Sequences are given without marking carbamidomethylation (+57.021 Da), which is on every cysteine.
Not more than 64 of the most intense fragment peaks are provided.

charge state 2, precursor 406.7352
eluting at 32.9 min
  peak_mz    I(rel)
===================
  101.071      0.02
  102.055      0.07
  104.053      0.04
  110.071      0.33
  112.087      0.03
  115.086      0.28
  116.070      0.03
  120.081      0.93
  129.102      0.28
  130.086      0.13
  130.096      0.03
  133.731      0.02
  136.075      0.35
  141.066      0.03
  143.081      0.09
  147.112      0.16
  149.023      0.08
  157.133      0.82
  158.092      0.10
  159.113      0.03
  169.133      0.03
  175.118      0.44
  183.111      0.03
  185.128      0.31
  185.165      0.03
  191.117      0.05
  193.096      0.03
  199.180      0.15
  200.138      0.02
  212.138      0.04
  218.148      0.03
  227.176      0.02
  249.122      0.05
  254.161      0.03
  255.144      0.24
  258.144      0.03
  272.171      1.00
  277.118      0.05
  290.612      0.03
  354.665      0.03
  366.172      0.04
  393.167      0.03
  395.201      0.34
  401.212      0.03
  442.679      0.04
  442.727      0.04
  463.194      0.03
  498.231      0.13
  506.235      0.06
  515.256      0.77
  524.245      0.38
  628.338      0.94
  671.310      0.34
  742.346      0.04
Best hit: ALINEPR - near certain
Modifications: none | Monoisotopic mass: 811.4552 Da | Bond coverage: 5 of 6 | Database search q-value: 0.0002 | Protein: Spermidine/putrescine import ATP-binding protein PotA (potA, A0AA87NQY8) | Location: 149-155 | Order taken from the database: A1-L2
Peaks accounted for: 102.055 = imm. E; 112.087 = imm. R-NH3; 157.133 = a2; 158.092 = y1-NH3; 175.118 = y1; 185.128 = b2; 199.180 = internal-LI-CO; 227.176 = internal-LI; 254.161 = y2-H2O; 255.144 = y2-NH3; 272.171 = y2; 401.212 = y3; 498.231 = y4-NH3; 515.256 = y4; 628.338 = y5
Likely also present: AAFEGYR (2+), giving 143.081 = b2; 395.201 = y3; 524.245 = y4; 671.310 = y5; 742.346 = y6

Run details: Recorded for this sample: material: cell pellet. For digestion, trypsin was used. Mass spectrometer used: Q Exactive.